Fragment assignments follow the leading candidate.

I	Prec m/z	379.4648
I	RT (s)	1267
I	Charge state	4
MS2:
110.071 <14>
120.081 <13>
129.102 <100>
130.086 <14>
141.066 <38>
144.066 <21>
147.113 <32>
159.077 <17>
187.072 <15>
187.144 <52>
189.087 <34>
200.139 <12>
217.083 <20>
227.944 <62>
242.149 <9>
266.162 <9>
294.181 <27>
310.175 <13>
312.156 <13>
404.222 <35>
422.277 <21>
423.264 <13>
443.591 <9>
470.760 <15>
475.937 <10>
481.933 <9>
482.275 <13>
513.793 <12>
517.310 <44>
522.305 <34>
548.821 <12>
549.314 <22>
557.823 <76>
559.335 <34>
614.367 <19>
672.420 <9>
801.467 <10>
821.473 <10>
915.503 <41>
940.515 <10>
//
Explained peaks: 147.113 -> y1, 294.181 -> y2, 422.277 -> y3, 559.335 -> y4, 672.420 -> y5, 801.467 -> y6, 915.503 -> y7, 522.305 -> y8^2, 557.823 -> y9^2, 614.367 -> y10^2, 443.591 -> y11^3, 481.933 -> y12^3, 187.072 -> b2, 129.102 -> y1-18, 130.086 -> y1-17, 513.793 -> y8-17^2, 548.821 -> y9-18^2, 549.314 -> y9-17^2, 159.077 -> a2, 189.087 -> internal DT-28, 200.139 -> internal AK, 217.083 -> internal DT, 266.162 -> internal HK, 110.071 -> imm(H), 120.081 -> imm(F)
Shortlist:
1. ADTIAKNELHKFK, 99%
PTMs: none
Formula: C68H111N19O20
Calculated monoisotopic mass: 1513.8253 Da
Precursor error: +3.2 ppm
Bonds covered: 12 of 12
Observed mass: 1513.830 Da
Residues the ladder does not order: none

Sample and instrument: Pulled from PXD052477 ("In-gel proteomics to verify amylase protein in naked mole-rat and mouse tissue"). Species in the dataset: Mus musculus and Heterocephalus glaber. Conditions of this sample: extract: in-gel tryptic digest. enzyme=trypsin. The mass spectrometer used was Orbitrap Exploris 480, with HCD as the fragmentation method.